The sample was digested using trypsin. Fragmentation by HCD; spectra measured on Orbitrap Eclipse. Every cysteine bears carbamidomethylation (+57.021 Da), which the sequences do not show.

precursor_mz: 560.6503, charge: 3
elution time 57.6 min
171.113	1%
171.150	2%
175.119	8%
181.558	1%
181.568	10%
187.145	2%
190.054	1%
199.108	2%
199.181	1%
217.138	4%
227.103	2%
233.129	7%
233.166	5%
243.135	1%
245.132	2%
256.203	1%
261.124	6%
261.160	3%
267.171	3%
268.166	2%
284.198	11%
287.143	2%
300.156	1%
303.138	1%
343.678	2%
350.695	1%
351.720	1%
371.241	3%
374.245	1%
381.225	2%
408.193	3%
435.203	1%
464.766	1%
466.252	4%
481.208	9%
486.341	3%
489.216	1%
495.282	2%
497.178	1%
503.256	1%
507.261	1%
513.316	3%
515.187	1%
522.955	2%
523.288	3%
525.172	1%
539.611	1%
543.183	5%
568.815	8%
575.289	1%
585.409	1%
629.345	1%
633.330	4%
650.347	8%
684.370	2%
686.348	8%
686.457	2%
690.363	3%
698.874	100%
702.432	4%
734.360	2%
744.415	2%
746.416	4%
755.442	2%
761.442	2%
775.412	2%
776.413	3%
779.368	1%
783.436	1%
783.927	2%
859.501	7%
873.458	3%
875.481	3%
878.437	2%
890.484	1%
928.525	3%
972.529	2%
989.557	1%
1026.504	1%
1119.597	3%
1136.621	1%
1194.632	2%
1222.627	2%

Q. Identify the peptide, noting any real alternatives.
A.
1. LK[Acetyl]PYFVEAYRPVR [confident]

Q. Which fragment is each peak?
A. y1 = 175.119, PY-CO internal = 233.129, a2 = 256.203, PY internal = 261.124, b2-NH3 = 267.171, K[Acetyl]P internal = 268.166, b2 = 284.198, VEA internal = 300.156, y3 = 371.241, y6²⁺ = 381.225, PYF internal = 408.193, y11³⁺ = 466.252, y8²⁺ = 495.282, PYFV internal = 507.261, y12³⁺ = 522.955, y12³⁺ M+1 = 523.288, y9²⁺ = 568.815, y10²⁺ = 650.347, y11-NH3²⁺ = 690.363, y11²⁺ = 698.874, y6-NH3 = 744.415, y6 = 761.442, y12-NH3²⁺ = 775.412, y12²⁺ = 783.927, y7-NH3 = 873.458, y7 = 890.484, b8-H2O = 972.529, y8 = 989.557, y9-NH3 = 1119.597, y9 = 1136.621